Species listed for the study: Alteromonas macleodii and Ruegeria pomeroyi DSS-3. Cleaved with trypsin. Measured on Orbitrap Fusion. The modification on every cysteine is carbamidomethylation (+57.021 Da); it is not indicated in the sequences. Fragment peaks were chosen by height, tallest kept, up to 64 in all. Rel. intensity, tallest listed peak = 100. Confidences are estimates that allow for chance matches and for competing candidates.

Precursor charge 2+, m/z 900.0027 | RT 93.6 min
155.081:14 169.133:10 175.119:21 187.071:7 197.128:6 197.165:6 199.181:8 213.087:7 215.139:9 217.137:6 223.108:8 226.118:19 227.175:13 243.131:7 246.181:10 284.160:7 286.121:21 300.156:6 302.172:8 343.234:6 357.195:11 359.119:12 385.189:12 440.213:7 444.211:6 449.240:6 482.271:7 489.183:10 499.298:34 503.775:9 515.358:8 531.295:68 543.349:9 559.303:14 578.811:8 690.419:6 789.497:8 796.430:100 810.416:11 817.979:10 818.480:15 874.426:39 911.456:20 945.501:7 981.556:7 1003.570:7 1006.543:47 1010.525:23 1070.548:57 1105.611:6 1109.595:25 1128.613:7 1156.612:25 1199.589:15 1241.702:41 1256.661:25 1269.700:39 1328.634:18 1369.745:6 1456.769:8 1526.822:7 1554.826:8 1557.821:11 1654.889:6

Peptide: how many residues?
Its length is 17 residues.

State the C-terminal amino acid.
Arginine, i.e. R.

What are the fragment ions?
175.119 y_1
499.298 y_5
796.430 y_8
911.456 y_9
1010.525 y_10
1109.595 y_11
1256.661 y_12
1369.745 y_13
1456.769 y_14
1557.821 y_15
343.234 b_3
543.349 b_5
690.419 b_6
482.271 y_5-NH3
515.358 a_5
284.160 int ITS-H2O
302.172 int ITS
449.240 int TSLF

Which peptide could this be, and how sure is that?
KITSLFVVDPAEPGVAR [firm, 99%]
Apparently also in the isolation window: DGEGIEEPVPSMPGVMR, charge 2, m/z 900.42; its peaks: b_4 359.119, y_5 559.303, y_8 874.426, y_10 1070.548, y_11 1199.589, y_12 1328.634